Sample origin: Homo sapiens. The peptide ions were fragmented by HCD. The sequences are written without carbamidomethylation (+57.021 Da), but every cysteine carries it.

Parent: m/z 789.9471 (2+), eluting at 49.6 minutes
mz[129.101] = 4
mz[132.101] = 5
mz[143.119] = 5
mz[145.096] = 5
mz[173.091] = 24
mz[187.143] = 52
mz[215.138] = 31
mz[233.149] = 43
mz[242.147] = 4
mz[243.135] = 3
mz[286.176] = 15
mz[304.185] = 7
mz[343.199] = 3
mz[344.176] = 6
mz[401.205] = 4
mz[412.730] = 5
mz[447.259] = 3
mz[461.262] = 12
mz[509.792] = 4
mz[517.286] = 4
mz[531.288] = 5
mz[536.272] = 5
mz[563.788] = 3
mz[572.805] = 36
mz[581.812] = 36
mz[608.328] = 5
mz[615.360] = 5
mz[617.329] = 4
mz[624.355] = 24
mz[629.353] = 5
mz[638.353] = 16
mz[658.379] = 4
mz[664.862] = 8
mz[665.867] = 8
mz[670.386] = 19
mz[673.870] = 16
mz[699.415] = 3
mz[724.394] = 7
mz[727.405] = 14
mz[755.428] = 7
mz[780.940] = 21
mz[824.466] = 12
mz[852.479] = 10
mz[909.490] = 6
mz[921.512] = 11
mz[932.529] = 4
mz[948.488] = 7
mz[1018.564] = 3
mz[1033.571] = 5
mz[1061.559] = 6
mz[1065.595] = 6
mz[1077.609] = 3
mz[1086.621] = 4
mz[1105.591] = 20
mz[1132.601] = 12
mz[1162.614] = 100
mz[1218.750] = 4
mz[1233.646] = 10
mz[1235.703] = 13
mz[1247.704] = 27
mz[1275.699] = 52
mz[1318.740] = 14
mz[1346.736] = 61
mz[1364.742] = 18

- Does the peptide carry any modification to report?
  No, nothing to report.

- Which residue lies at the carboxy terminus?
  Leucine or isoleucine, L/I.

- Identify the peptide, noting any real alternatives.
  TIEGLRGPPPSGIATL
Estimated confidence: near certain, 99%
Next best: none close

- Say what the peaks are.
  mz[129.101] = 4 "?"
mz[132.101] = 5 "y1"
mz[143.119] = 5 "?"
mz[145.096] = 5 "int AT-CO"
mz[173.091] = 24 "int AT"
mz[187.143] = 52 "a2"
mz[215.138] = 31 "b2"
mz[233.149] = 43 "y2"
mz[242.147] = 4 "int GIA"
mz[243.135] = 3 "int IE"
mz[286.176] = 15 "y3-H2O"
mz[304.185] = 7 "y3"
mz[343.199] = 3 "?"
mz[344.176] = 6 "b3"
mz[401.205] = 4 "b4"
mz[412.730] = 5 "b8 2+"
mz[447.259] = 3 "?"
mz[461.262] = 12 "b9 2+"
mz[509.792] = 4 "?"
mz[517.286] = 4 "?"
mz[531.288] = 5 "?"
mz[536.272] = 5 "?"
mz[563.788] = 3 "?"
mz[572.805] = 36 "b12-H2O 2+"
mz[581.812] = 36 "b12 2+"
mz[608.328] = 5 "?"
mz[615.360] = 5 "?"
mz[617.329] = 4 "?"
mz[624.355] = 24 "?"
mz[629.353] = 5 "b13-H2O 2+"
mz[638.353] = 16 "b13 2+"
mz[658.379] = 4 "y7"
mz[664.862] = 8 "b14-H2O 2+"
mz[665.867] = 8 "?"
mz[670.386] = 19 "b6"
mz[673.870] = 16 "b14 2+"
mz[699.415] = 3 "a7"
mz[724.394] = 7 "b15 2+"
mz[727.405] = 14 "b7"
mz[755.428] = 7 "y8"
mz[780.940] = 21 "p-H2O 2+"
mz[824.466] = 12 "b8"
mz[852.479] = 10 "y9"
mz[909.490] = 6 "y10"
mz[921.512] = 11 "b9"
mz[932.529] = 4 "?"
mz[948.488] = 7 "?"
mz[1018.564] = 3 "b10"
mz[1033.571] = 5 "?"
mz[1061.559] = 6 "?"
mz[1065.595] = 6 "y11"
mz[1077.609] = 3 "?"
mz[1086.621] = 4 "?"
mz[1105.591] = 20 "b11"
mz[1132.601] = 12 "?"
mz[1162.614] = 100 "b12"
mz[1218.750] = 4 "?"
mz[1233.646] = 10 "?"
mz[1235.703] = 13 "y13"
mz[1247.704] = 27 "a13"
mz[1275.699] = 52 "b13"
mz[1318.740] = 14 "a14"
mz[1346.736] = 61 "b14"
mz[1364.742] = 18 "y14"